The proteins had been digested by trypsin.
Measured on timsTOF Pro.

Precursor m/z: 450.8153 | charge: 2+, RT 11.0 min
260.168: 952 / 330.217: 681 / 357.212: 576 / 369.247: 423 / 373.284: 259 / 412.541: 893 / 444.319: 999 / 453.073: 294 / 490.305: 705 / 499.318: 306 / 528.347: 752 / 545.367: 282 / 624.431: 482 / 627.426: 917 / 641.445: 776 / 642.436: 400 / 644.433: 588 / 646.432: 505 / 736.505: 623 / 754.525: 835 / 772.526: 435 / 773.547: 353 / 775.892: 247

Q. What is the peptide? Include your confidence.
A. KKVTAILK, 99%

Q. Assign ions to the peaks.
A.
373.28 → y3
444.32 → y4
545.37 → y5
644.43 → y6
772.53 → y7
528.35 → b5
641.45 → b6
754.53 → b7
736.51 → b7-H2O
369.25 → b7-NH3^2

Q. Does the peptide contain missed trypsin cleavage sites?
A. Missed sites: 2, after K1 and K2.

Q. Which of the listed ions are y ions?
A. y3, y4, y5, y6 and y7.